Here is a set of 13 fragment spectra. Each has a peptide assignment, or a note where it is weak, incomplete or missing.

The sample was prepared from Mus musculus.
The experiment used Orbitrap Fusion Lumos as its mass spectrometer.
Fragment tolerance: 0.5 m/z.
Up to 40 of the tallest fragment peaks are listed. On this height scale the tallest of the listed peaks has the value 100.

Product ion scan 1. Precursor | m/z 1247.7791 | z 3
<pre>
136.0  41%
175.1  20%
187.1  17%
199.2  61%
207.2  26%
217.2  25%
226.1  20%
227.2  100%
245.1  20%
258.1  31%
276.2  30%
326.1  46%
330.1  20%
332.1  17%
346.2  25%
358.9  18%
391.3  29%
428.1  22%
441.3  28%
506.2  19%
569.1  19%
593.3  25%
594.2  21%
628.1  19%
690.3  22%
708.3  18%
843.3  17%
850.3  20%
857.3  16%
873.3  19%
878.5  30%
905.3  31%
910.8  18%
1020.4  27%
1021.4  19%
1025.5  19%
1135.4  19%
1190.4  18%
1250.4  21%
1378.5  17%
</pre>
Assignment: unassigned
Measured neutral mass: 3740.315 Da

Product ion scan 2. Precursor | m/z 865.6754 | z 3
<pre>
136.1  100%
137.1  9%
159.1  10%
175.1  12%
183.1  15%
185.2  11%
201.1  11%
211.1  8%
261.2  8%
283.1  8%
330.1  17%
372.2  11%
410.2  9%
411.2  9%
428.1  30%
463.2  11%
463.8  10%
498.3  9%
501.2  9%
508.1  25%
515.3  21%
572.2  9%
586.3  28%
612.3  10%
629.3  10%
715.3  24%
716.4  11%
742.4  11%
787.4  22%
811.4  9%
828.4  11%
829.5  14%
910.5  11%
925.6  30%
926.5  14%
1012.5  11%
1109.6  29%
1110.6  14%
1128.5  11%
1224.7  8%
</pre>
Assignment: none found
Measured neutral mass: 2594.004 Da

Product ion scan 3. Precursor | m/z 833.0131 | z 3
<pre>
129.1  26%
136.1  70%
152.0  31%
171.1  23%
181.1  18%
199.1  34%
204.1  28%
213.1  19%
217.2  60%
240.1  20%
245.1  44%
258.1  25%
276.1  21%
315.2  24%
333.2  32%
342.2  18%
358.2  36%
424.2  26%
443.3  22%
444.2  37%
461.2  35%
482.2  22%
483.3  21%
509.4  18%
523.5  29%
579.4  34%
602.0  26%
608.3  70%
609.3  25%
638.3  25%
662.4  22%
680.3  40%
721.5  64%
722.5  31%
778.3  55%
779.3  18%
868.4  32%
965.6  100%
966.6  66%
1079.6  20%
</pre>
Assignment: T(ph)PTEEGT(ph)PTSEQNPFLFQEGK
Chance of being right: 50%
Not ruled out: TPT(ph)EEGT(ph)PTSEQNPFLFQEGK (prob. 20%); T(ph)PTEEGTPTS(ph)EQNPFLFQEGK (prob. 10%)
Measured neutral mass: 2496.017 Da
Marked peaks under the best match: y1-H2O+ 129.1, b2-H3PO4+ 181.1, y2+ 204.1, y3-H2O+ 315.2, y3+ 333.2, y4-H2O+ 443.3, y4-NH3+ 444.2, y4+ 461.2, y5+ 608.3, y5+ iso1 609.3, b5+ 638.3, y6+ 721.5, y6+ iso1 722.5, b7-H3PO4+ 778.3, b7-H3PO4+ iso1 779.3, y7+ 868.4, y8+ 965.6, y8+ iso1 966.6, y9+ 1079.6

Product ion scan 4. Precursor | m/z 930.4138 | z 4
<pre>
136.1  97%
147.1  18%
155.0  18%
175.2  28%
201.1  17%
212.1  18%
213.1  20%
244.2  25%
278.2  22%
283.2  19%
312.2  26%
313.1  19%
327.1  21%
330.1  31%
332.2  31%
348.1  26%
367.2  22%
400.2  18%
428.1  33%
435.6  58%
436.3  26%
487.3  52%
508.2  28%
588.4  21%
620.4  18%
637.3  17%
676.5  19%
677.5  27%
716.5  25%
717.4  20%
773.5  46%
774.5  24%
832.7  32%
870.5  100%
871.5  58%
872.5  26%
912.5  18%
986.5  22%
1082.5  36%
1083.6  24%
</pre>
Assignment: unidentified
Measured neutral mass: 3717.626 Da

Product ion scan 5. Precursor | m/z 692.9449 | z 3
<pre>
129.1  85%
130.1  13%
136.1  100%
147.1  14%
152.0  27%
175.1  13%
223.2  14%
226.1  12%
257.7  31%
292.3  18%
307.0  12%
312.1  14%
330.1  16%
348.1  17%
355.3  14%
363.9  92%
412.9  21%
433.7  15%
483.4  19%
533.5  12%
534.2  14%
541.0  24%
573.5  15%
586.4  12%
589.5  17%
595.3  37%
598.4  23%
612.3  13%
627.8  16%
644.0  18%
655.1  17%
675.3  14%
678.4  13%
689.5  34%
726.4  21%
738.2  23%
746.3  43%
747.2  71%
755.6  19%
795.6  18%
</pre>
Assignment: not identified
Measured neutral mass: 2075.813 Da

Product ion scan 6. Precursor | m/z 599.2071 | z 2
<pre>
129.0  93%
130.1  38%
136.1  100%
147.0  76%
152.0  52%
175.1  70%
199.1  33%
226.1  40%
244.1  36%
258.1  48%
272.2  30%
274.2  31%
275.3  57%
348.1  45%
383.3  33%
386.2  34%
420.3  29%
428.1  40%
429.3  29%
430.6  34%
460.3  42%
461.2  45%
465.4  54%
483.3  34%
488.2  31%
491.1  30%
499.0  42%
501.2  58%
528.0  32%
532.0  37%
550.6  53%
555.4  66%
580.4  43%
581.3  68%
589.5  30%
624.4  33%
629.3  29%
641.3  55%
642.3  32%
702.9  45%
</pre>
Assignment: unidentified
Measured neutral mass: 1196.400 Da

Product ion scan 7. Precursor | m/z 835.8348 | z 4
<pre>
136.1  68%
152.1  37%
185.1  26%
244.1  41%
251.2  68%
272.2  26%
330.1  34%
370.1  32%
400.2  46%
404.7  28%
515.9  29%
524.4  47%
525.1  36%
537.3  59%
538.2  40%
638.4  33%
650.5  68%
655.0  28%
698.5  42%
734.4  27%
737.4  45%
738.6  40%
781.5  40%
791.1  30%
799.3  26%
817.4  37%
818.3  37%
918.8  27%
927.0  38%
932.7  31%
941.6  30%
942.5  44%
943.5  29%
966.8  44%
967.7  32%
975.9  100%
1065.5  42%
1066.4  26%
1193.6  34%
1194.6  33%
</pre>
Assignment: no peptide assigned
Measured neutral mass: 3339.310 Da

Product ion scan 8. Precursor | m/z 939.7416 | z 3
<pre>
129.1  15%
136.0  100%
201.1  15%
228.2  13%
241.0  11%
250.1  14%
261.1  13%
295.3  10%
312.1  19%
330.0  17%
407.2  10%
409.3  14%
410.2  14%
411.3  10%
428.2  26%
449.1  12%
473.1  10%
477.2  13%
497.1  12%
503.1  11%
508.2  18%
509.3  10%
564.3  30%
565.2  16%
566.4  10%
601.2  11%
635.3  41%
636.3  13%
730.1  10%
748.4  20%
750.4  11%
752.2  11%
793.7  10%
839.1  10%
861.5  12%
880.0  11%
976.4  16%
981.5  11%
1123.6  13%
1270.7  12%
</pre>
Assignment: unknown
Measured neutral mass: 2816.203 Da

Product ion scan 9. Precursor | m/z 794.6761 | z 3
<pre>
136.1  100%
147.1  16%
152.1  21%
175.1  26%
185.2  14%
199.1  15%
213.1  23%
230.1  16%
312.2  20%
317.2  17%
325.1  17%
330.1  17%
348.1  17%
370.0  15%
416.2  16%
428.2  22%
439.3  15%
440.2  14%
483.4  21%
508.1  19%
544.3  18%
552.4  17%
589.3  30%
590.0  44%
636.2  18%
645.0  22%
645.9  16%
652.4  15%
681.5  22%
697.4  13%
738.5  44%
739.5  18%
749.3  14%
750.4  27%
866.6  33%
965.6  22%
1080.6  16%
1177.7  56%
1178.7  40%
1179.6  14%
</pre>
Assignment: QSLS(ph)S(ph)ADNLEPDVQGHQVAAR
Chance of being right: 90%
Not ruled out: QS(ph)LSS(ph)ADNLEPDVQGHQVAAR (prob. 5%)
Calculated mass: 2381.0050 Da | Mass error: +0.6 ppm | Explained intensity: 48% | Protein: Brefeldin A-inhibited guanine nucleotide-exchange protein 2 (Arfgef2, A2A5R2) | Measured neutral mass: 2381.006 Da
Marked peaks under the best match: y1+ 175.1, b2-NH3+ 199.1, b3-NH3+ 312.2, y3+ 317.2, y4+ 416.2, y9++ 483.4, y5+ 544.3, y11++ 589.3, b6-H3PO4+ 636.2, y12-H2O++ 645.0, y6+ 681.5, y7+ 738.5, y7+ iso1 739.5, y8+ 866.6, y9+ 965.6, y10+ 1080.6, y11+ 1177.7, y11+ iso1 1178.7

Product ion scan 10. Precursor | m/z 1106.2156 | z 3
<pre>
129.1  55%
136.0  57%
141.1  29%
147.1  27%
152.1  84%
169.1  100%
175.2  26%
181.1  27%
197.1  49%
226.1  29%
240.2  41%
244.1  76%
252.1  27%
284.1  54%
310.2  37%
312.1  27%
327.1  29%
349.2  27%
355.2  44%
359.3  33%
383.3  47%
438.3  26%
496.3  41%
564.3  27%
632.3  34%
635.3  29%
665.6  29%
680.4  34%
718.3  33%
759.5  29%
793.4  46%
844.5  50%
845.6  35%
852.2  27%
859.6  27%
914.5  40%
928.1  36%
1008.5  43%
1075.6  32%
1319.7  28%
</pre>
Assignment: no confident match
Measured neutral mass: 3315.625 Da

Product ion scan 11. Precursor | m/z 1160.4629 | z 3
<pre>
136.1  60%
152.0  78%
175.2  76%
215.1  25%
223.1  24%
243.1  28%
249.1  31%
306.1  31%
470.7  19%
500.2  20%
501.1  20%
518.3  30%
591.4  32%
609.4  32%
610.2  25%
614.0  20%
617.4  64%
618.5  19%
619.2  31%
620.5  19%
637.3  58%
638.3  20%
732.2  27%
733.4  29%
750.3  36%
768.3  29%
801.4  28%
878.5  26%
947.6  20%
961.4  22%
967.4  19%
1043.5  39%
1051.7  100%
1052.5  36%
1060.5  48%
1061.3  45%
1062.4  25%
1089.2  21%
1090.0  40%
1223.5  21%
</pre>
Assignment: no reliable match
Measured neutral mass: 3478.367 Da

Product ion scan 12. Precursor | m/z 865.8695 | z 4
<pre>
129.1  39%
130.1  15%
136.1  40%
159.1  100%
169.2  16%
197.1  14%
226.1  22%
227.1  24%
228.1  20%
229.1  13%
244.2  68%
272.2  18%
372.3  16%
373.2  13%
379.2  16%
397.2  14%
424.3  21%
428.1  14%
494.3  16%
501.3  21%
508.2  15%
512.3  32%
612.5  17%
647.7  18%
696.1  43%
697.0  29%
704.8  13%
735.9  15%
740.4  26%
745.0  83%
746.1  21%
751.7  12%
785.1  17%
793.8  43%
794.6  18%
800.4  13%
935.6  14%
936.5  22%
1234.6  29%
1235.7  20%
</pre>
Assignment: none found
Measured neutral mass: 3459.449 Da

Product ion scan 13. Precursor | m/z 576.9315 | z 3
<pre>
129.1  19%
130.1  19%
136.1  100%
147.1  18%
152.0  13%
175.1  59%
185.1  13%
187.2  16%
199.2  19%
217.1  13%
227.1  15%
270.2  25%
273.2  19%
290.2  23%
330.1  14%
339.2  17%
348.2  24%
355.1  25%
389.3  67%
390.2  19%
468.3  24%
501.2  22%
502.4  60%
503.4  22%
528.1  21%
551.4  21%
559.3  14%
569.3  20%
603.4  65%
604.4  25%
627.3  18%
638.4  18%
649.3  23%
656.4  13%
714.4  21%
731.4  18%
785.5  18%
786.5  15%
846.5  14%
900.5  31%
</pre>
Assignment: RIS(ph)ETSEDQTLVDR
Chance of being right: 85%
Not ruled out: RISET(ph)SEDQTLVDR (prob. 10%); RISETS(ph)EDQTLVDR (prob. 5%)
Calculated mass: 1727.7727 Da | Mass error: -0.0 ppm | Explained intensity: 57% | Protein: Histamine H1 receptor (Hrh1, P70174) | Measured neutral mass: 1727.773 Da
Marked peaks under the best match: y1+ 175.1, b2+ 270.2, y2-NH3+ 273.2, y2+ 290.2, b3-H3PO4+ 339.2, y3+ 389.3, y3+ iso1 390.2, b4-H3PO4+ 468.3, y4+ 502.4, y4+ iso1 503.4, b5-H3PO4+ 569.3, y5+ 603.4, y5+ iso1 604.4, b5-H2O+ 649.3, b6-H3PO4+ 656.4, y6-NH3+ 714.4, y6+ 731.4, b7-H3PO4+ 785.5, y7+ 846.5, b8-H3PO4+ 900.5